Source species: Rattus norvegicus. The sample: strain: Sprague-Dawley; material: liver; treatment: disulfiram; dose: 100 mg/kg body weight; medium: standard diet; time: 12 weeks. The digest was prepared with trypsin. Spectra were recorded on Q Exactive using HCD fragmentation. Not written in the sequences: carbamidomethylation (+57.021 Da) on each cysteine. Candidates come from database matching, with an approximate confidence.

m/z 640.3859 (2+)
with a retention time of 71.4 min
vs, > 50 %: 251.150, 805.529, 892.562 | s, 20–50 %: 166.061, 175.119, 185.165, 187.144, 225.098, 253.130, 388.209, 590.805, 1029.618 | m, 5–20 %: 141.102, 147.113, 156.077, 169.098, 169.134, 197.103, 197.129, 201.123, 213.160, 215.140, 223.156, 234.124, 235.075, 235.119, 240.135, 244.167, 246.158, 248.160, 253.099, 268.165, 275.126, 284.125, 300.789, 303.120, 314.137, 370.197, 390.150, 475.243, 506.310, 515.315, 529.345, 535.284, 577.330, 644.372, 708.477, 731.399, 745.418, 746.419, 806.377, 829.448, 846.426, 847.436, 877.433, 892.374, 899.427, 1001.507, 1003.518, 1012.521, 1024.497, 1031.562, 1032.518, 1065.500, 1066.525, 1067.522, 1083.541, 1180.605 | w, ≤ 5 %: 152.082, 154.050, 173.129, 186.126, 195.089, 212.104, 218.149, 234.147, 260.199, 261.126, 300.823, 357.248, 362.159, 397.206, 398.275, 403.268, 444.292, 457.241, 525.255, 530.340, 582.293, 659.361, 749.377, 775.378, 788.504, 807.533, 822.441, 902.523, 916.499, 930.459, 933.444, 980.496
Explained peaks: 175.119 is y1 +R, 708.477 is y6, 805.529 is y7 +P, 403.268 is y7++, 892.562 is y8 +S, 1029.618 is y9 +H, 515.315 is y9++, 251.150 is b2 +IH, 388.209 is b3 +H, 475.243 is b4 +S, 788.504 is y7-NH3, 506.310 is y9-H2O++, 370.197 is b3-H2O, 223.156 is a2, 362.159 is int. HHS
Assignment: IHHSPPLPILR [very strong]
Chemical formula: C60H98N18O13; Mass error: +0.9 ppm; Intensity explained: 34%; Cleavages seen: 5 of 10; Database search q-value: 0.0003; Stretches of unproven order: I1-H2, P6-L10
Probably mixed in: VLSSM[Oxidation]TDAVLAR, 2+, precursor 639.84. Ions: 213.160 is b2, 246.158 is y2, 529.345 is y5, 644.372 is y6, 745.418 is y7, 1066.525 is y10